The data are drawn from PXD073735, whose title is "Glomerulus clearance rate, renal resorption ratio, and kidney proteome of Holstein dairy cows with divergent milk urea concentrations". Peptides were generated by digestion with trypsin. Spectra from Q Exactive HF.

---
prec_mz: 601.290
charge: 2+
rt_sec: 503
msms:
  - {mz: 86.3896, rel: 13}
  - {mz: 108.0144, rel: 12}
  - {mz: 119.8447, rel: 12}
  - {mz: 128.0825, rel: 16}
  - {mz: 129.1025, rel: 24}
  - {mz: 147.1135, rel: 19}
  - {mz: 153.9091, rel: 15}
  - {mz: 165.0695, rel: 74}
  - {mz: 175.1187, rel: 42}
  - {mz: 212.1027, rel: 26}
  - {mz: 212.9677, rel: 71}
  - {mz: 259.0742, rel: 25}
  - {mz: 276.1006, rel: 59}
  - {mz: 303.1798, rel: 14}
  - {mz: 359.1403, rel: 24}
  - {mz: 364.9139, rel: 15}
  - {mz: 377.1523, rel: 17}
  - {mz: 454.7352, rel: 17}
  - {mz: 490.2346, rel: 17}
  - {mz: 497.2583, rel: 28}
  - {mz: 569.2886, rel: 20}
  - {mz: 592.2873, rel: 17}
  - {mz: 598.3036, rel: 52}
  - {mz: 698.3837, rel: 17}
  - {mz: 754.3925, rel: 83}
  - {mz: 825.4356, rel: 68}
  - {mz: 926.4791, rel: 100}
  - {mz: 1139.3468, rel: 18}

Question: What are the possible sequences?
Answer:
* M(ox)QTAGVTGHQR [0.99]

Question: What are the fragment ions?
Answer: y1 (175.1187) | y2 (303.1798) | y4 (497.2583) | y5 (598.3036) | y7 (754.3925) | y8 (825.4356) | y9 (926.4791) | b2 (276.1006) | b3 (377.1523) | y9-H2O(2+) (454.7352) | b2-CH4SO (212.1027) | b2-NH3 (259.0742) | b3-H2O (359.1403) | p-CH4SO(2+) (569.2886) | p-H2O(2+) (592.2873)

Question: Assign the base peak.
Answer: The m/z 926.4791 peak is y9, meaning the last 9 residues (TAGVTGHQR), charge 1+.